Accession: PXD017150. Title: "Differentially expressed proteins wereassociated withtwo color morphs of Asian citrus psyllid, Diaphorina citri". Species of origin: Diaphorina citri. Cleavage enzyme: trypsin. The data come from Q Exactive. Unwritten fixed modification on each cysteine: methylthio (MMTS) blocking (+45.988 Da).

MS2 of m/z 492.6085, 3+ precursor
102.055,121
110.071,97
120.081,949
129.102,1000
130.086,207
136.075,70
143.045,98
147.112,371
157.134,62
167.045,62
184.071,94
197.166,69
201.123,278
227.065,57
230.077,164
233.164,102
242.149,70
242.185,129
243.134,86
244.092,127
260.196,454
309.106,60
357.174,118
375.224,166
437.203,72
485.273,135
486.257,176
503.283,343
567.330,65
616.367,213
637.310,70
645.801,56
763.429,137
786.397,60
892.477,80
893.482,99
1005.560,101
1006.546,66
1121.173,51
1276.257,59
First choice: NDLKLEFLQDLK [confident]
Mods: none | Formula: C67H110N16O21 | Monoisotopic mass: 1474.8031 Da | Intensity explained: 77% | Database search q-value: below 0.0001 | Measured neutral mass: 1474.804 Da | Residues the ladder does not order: N1-D2
Assignments:
102.06: immonium E
120.08: immonium F
129.10: y1-H2O
130.09: y1-NH3
147.11: y1
230.08: b2
242.15: LQ internal
242.19: y2-H2O
243.13: LE internal
244.09: QD internal
260.20: y2
357.17: LQD internal
375.22: y3
485.27: y4-H2O
486.26: y4-NH3
503.28: y4
567.33: y9^2+
616.37: y5
763.43: y6
892.48: y7
1005.56: y8